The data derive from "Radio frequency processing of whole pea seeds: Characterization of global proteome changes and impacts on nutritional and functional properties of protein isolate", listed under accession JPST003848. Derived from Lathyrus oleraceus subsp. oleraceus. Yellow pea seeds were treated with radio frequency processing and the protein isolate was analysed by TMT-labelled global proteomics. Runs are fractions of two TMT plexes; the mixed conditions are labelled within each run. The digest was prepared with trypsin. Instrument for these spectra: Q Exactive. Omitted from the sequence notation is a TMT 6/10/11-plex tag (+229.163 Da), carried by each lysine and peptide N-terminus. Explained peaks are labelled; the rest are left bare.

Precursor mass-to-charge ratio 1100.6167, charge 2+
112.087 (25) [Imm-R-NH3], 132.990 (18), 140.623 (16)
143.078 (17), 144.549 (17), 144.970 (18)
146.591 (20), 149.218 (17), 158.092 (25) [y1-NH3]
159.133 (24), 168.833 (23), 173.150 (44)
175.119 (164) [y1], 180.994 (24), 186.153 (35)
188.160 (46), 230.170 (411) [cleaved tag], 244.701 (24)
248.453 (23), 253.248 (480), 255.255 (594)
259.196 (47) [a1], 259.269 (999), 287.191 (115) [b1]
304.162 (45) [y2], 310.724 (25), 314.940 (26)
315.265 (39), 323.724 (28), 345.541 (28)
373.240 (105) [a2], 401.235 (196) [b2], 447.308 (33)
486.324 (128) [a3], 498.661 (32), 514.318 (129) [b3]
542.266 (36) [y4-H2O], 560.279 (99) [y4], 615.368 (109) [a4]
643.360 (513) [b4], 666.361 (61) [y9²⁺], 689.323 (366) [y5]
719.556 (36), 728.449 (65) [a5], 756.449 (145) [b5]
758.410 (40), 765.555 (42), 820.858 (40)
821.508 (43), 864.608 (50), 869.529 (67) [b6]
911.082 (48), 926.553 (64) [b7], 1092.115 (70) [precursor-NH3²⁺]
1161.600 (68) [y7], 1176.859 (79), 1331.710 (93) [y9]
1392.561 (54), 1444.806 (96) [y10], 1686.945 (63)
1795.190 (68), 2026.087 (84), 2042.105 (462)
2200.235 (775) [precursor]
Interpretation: GNLELLGLKN[Deamidated]EQQER
Estimated confidence: confident
Molecular formula: C89[13C]8H164N24[15N]2O31 | Calculated monoisotopic mass: 2199.2265 Da | Precursor mass error: -3.5 ppm | Intensity explained: 52% | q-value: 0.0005